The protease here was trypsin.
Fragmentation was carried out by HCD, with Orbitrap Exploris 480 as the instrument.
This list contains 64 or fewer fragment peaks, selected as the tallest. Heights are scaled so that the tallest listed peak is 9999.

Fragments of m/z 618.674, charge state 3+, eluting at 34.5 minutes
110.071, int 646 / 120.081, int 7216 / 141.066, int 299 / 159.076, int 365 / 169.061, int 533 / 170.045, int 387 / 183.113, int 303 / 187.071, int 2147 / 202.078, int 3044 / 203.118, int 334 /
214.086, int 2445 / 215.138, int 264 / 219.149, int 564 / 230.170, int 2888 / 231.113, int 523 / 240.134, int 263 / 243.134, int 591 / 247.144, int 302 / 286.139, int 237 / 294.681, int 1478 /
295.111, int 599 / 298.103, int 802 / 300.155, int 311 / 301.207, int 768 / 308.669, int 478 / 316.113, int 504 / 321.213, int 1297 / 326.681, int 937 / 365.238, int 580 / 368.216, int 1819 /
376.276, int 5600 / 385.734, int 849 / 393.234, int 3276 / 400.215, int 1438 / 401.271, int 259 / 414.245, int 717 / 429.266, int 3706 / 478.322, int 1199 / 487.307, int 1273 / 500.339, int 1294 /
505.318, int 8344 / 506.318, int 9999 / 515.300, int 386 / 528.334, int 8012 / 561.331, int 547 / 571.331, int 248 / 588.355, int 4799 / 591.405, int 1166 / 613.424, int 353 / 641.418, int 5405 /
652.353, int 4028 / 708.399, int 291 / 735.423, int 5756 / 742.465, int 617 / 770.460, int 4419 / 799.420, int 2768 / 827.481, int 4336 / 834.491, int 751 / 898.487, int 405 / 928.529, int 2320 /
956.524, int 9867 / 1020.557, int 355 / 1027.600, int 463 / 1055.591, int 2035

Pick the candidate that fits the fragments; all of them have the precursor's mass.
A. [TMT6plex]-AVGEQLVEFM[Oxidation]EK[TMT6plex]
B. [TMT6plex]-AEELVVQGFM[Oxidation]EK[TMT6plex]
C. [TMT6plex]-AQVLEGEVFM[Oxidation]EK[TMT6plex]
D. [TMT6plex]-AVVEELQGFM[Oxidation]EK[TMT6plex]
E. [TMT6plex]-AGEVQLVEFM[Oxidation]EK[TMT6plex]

C
How many b and y ions match? 9 for A, 8 for B, 15 for C, 8 for D and 9 for E.

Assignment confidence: firm, 99%
Explained peaks:
* 120.081 = immonium F
* 159.076 = int EG-28
* 169.061 = int EG-18
* 187.071 = int EG
* 215.138 = int LE-28
* 219.149 = int VF-28
* 230.170 = whole tag
* 243.134 = int LE
* 247.144 = int VF
* 286.139 = int GEV
* 294.681 = y3-64^2+
* 295.111 = int FM[Oxidation]
* 298.103 = int EGE-18
* 300.155 = int LEG
* 301.207 = b1
* 316.113 = int EGE
* 326.681 = y3^2+
* 368.216 = y4-64^2+
* 376.276 = y1
* 400.215 = y4^2+
* 401.271 = a2
* 429.266 = b2
* 487.307 = y2-18
* 500.339 = a3
* 505.318 = y2
* 528.334 = b3
* 588.355 = y3-64
* 613.424 = a4
* 641.418 = b4
* 652.353 = y3
* 735.423 = y4-64
* 742.465 = a5
* 770.460 = b5
* 799.420 = y4
* 827.481 = b6
* 834.491 = y5-64
* 898.487 = y5
* 928.529 = a7
* 956.524 = b7
* 1020.557 = y7-64
* 1027.600 = a8
* 1055.591 = b8